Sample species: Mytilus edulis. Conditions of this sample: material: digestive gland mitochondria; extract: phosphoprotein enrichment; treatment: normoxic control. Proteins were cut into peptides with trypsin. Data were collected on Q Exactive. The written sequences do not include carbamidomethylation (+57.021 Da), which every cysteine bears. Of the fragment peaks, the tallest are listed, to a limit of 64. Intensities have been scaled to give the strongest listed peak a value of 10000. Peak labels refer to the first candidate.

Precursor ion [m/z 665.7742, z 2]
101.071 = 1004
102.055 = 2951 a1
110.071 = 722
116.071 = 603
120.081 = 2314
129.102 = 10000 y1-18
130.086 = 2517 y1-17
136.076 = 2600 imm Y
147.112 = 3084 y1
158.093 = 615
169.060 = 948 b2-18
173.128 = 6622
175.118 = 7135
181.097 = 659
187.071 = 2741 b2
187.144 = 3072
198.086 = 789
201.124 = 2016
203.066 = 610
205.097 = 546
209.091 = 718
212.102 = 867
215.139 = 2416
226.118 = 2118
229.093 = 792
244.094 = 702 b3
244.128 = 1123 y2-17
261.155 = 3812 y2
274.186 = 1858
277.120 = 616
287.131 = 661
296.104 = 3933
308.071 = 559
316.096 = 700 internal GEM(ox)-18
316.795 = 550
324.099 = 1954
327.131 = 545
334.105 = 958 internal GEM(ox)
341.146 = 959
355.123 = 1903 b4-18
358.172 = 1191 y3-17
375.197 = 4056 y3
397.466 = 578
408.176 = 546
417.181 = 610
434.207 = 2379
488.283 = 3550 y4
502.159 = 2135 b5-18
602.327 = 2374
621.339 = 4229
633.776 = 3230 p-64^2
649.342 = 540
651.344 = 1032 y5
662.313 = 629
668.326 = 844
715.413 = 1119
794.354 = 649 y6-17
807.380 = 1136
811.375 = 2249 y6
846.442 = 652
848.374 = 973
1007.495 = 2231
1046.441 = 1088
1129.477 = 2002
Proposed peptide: EGGEM(ox)CYLNNK (near certain, 99%)
Mods: oxidation on M5
Chemical formula: C53H83N15O21S2
Calculated mass: 1329.5329 Da
Explained intensity: 44%
Cleavages seen: 8 of 10
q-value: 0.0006
Protein: SCP2 (MEDL_53388, A0A8S3UEM4)
Position in protein: 160-170
Measured neutral mass: 1329.534 Da
Stretches of unproven order: E1-G2, E4-M5